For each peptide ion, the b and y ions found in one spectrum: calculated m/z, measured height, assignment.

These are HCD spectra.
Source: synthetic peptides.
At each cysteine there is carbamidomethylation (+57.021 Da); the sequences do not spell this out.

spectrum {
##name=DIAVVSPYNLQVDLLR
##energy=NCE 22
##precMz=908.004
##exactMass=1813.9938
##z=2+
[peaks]
x:175.119, ab:0.04, annotation:y1
x:229.118, ab:0.08, annotation:b2
x:288.203, ab:0.03, annotation:y2
x:300.155, ab:0.58, annotation:b3
x:399.224, ab:0.95, annotation:b4
x:401.287, ab:0.03, annotation:y3
x:498.292, ab:0.59, annotation:b5
x:516.314, ab:0.09, annotation:y4
x:567.319, ab:0.06, annotation:y9^2
x:585.324, ab:0.38, annotation:b6
x:615.382, ab:0.05, annotation:y5
x:615.846, ab:0.13, annotation:y10^2
x:659.362, ab:0.21, annotation:y11^2
x:708.896, ab:0.10, annotation:y12^2
x:743.441, ab:0.08, annotation:y6
x:758.430, ab:0.14, annotation:y13^2
x:793.949, ab:0.14, annotation:y14^2
x:845.440, ab:0.01, annotation:b8
x:856.525, ab:0.04, annotation:y7
x:959.483, ab:0.01, annotation:b9
x:970.568, ab:0.03, annotation:y8
x:1072.567, ab:0.04, annotation:b10
x:1133.631, ab:0.03, annotation:y9
x:1200.626, ab:0.02, annotation:b11
x:1230.684, ab:0.81, annotation:y10
x:1299.694, ab:0.04, annotation:b12
x:1317.716, ab:1.00, annotation:y11
x:1416.785, ab:0.52, annotation:y12
x:1515.853, ab:0.03, annotation:y13
}

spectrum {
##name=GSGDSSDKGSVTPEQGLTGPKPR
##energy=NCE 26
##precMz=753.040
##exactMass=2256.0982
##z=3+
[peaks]
x:554.341, ab:0.29, annotation:y5
x:590.328, ab:1.00, annotation:y11^2
x:640.852, ab:0.29, annotation:y12^2
x:655.389, ab:0.43, annotation:y6
x:745.324, ab:0.14, annotation:b16^2
x:762.412, ab:0.14, annotation:y15^2
x:825.494, ab:0.43, annotation:y8
x:826.460, ab:0.14, annotation:y16^2
x:977.417, ab:0.29, annotation:b11
x:1078.465, ab:0.57, annotation:b12
x:1179.648, ab:0.29, annotation:y11
}

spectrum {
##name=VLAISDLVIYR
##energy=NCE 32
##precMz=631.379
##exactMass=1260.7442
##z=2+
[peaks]
x:175.119, ab:0.08, annotation:y1
x:213.160, ab:0.90, annotation:b2
x:284.197, ab:0.67, annotation:b3
x:338.182, ab:0.08, annotation:y2
x:397.281, ab:0.03, annotation:b4
x:451.266, ab:0.12, annotation:y3
x:550.335, ab:0.14, annotation:y4
x:599.340, ab:0.05, annotation:b6
x:663.419, ab:0.27, annotation:y5
x:712.424, ab:0.01, annotation:b7
x:778.446, ab:0.19, annotation:y6
x:865.478, ab:1.00, annotation:y7
x:978.562, ab:0.39, annotation:y8
x:1049.599, ab:0.95, annotation:y9
x:1162.683, ab:0.06, annotation:y10
}

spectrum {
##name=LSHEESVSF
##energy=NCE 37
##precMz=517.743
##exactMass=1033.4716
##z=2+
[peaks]
x:166.086, ab:1.00, annotation:y1
x:253.118, ab:0.54, annotation:y2
x:338.182, ab:0.18, annotation:b3
x:435.204, ab:0.01, annotation:b8^2
x:467.225, ab:0.18, annotation:b4
x:568.261, ab:0.03, annotation:y5
x:596.267, ab:0.18, annotation:b5
x:683.299, ab:0.24, annotation:b6
x:782.368, ab:0.05, annotation:b7
x:869.400, ab:0.02, annotation:b8
}

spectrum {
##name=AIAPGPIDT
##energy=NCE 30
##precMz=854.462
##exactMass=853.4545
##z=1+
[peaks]
x:185.128, ab:0.03, annotation:b2
x:256.166, ab:0.02, annotation:b3
x:410.240, ab:0.01, annotation:b5
x:445.229, ab:0.20, annotation:y4
x:502.251, ab:0.08, annotation:y5
x:599.304, ab:1.00, annotation:y6
x:620.377, ab:0.03, annotation:b7
x:670.341, ab:0.20, annotation:y7
}

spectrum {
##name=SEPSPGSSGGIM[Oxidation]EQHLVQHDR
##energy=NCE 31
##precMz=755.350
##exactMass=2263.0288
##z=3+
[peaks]
x:175.119, ab:0.14, annotation:y1
x:217.082, ab:0.17, annotation:b2
x:290.146, ab:0.03, annotation:y2
x:314.135, ab:0.06, annotation:b3
x:427.205, ab:0.04, annotation:y3
x:516.770, ab:0.01, annotation:y8^2
x:555.263, ab:0.15, annotation:y4
x:654.332, ab:0.11, annotation:y5
x:654.809, ab:0.03, annotation:y10^2
x:739.862, ab:0.03, annotation:y12^2
x:767.416, ab:0.08, annotation:y6
x:768.373, ab:0.14, annotation:y13^2
x:811.889, ab:0.22, annotation:y14^2
x:855.394, ab:0.17, annotation:b17^2
x:883.916, ab:0.31, annotation:y16^2
x:904.475, ab:0.08, annotation:y7
x:932.442, ab:1.00, annotation:y17^2
x:975.958, ab:0.19, annotation:y18^2
x:1024.484, ab:0.19, annotation:y19^2
x:1032.533, ab:0.04, annotation:y8
x:1161.576, ab:0.03, annotation:y9
x:1308.611, ab:0.03, annotation:y10
}

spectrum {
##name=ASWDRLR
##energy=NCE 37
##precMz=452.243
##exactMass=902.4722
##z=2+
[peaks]
x:159.076, ab:0.31, annotation:b2
x:175.119, ab:1.00, annotation:y1
x:280.169, ab:0.10, annotation:y4^2
x:288.203, ab:0.32, annotation:y2
x:373.209, ab:0.29, annotation:y5^2
x:416.725, ab:0.56, annotation:y6^2
x:444.304, ab:0.08, annotation:y3
x:559.331, ab:0.03, annotation:y4
x:616.284, ab:0.39, annotation:b5
x:729.368, ab:0.24, annotation:b6
}

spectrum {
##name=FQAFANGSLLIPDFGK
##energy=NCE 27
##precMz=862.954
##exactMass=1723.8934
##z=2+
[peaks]
x:204.134, ab:0.04, annotation:y2
x:276.134, ab:0.28, annotation:b2
x:347.171, ab:0.21, annotation:b3
x:351.203, ab:0.10, annotation:y3
x:466.230, ab:0.05, annotation:y4
x:494.240, ab:0.03, annotation:b4
x:563.282, ab:1.00, annotation:y5
x:565.277, ab:0.02, annotation:b5
x:676.366, ab:0.12, annotation:y6
x:679.320, ab:0.01, annotation:b6
x:736.341, ab:0.01, annotation:b7
x:789.451, ab:0.07, annotation:y7
x:902.535, ab:0.04, annotation:y8
x:936.457, ab:0.02, annotation:b9
x:989.567, ab:0.03, annotation:y9
x:1046.588, ab:0.09, annotation:y10
x:1049.542, ab:0.04, annotation:b10
x:1160.631, ab:0.12, annotation:y11
x:1162.625, ab:0.03, annotation:b11
x:1231.668, ab:0.13, annotation:y12
x:1378.737, ab:0.08, annotation:y13
x:1449.774, ab:0.13, annotation:y14
}

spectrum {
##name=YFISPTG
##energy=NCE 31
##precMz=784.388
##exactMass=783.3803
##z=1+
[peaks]
x:177.087, ab:0.12, annotation:y2
x:274.140, ab:1.00, annotation:y3
x:311.139, ab:0.67, annotation:b2
x:361.172, ab:0.37, annotation:y4
x:424.223, ab:0.12, annotation:b3
x:474.256, ab:0.01, annotation:y5
x:511.255, ab:0.08, annotation:b4
}

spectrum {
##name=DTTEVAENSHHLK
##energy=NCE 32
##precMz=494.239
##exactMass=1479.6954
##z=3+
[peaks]
x:147.113, ab:0.35, annotation:y1
x:217.082, ab:0.52, annotation:b2
x:260.197, ab:0.30, annotation:y2
x:311.177, ab:0.05, annotation:y5^2
x:368.198, ab:0.16, annotation:y6^2
x:397.256, ab:0.42, annotation:y3
x:432.720, ab:0.19, annotation:y7^2
x:468.238, ab:1.00, annotation:y8^2
x:517.773, ab:0.97, annotation:y9^2
x:534.315, ab:0.21, annotation:y4
x:582.294, ab:0.49, annotation:y10^2
x:621.347, ab:0.27, annotation:y5
x:632.818, ab:0.76, annotation:y11^2
x:735.390, ab:0.43, annotation:y6
x:864.432, ab:0.48, annotation:y7
x:935.469, ab:0.89, annotation:y8
x:1034.538, ab:0.35, annotation:y9
}

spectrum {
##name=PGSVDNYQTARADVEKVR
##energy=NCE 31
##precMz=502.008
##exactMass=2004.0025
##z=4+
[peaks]
x:155.081, ab:0.09, annotation:b2
x:175.119, ab:0.09, annotation:y1
x:201.645, ab:0.02, annotation:y3^2
x:242.114, ab:0.08, annotation:b3
x:274.187, ab:0.06, annotation:y2
x:315.700, ab:0.13, annotation:y5^2
x:341.182, ab:0.10, annotation:b4
x:382.219, ab:0.03, annotation:y10^3
x:402.282, ab:0.13, annotation:y3
x:424.905, ab:0.03, annotation:y11^3
x:456.209, ab:0.20, annotation:b5
x:479.260, ab:0.08, annotation:y12^3
x:486.783, ab:0.03, annotation:y8^2
x:517.274, ab:0.03, annotation:y13^3
x:522.301, ab:0.22, annotation:y9^2
x:531.325, ab:0.09, annotation:y4
x:555.617, ab:0.02, annotation:y14^3
x:570.252, ab:0.23, annotation:b6
x:572.825, ab:1.00, annotation:y10^2
x:588.639, ab:0.03, annotation:y15^3
x:617.650, ab:0.01, annotation:y16^3
x:630.393, ab:0.05, annotation:y5
x:636.657, ab:0.03, annotation:y17^3
x:636.855, ab:0.65, annotation:y11^2
x:688.315, ab:0.09, annotation:b13^2
x:718.386, ab:0.12, annotation:y12^2
x:733.315, ab:0.04, annotation:b7
x:737.850, ab:0.01, annotation:b14^2
x:745.420, ab:0.01, annotation:y6
x:775.408, ab:0.07, annotation:y13^2
x:832.921, ab:0.15, annotation:y14^2
x:882.455, ab:0.02, annotation:y15^2
}

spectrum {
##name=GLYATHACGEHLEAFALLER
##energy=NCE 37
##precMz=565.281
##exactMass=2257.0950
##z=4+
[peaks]
x:171.113, ab:0.33, annotation:b2
x:175.119, ab:0.52, annotation:y1
x:209.126, ab:0.03, annotation:y3^2
x:265.668, ab:0.03, annotation:y4^2
x:304.162, ab:0.22, annotation:y2
x:334.176, ab:0.06, annotation:b3
x:400.224, ab:0.10, annotation:y10^3
x:405.213, ab:0.01, annotation:b4
x:417.246, ab:0.58, annotation:y3
x:504.230, ab:0.03, annotation:b14^3
x:530.330, ab:0.49, annotation:y4
x:584.954, ab:0.14, annotation:y15^3
x:599.259, ab:0.13, annotation:b11^2
x:601.367, ab:0.56, annotation:y5
x:618.637, ab:0.06, annotation:y16^3
x:642.316, ab:0.08, annotation:y17^3
x:643.320, ab:0.02, annotation:b6
x:655.801, ab:0.07, annotation:b12^2
x:692.865, ab:0.04, annotation:y12^2
x:696.670, ab:0.08, annotation:y18^3
x:714.357, ab:0.01, annotation:b7
x:720.322, ab:0.18, annotation:b13^2
x:748.435, ab:0.51, annotation:y6
x:755.841, ab:0.14, annotation:b14^2
x:772.880, ab:0.20, annotation:y13^2
x:808.398, ab:0.37, annotation:y14^2
x:819.472, ab:0.75, annotation:y7
x:876.928, ab:0.15, annotation:y15^2
x:927.452, ab:0.12, annotation:y16^2
x:948.515, ab:1.00, annotation:y8
x:962.970, ab:0.01, annotation:y17^2
x:1060.452, ab:0.04, annotation:b10
x:1061.599, ab:0.43, annotation:y9
x:1198.658, ab:0.09, annotation:y10
x:1327.700, ab:0.01, annotation:y11
x:1384.722, ab:0.04, annotation:y12
x:1544.753, ab:0.04, annotation:y13
x:1615.790, ab:0.02, annotation:y14
}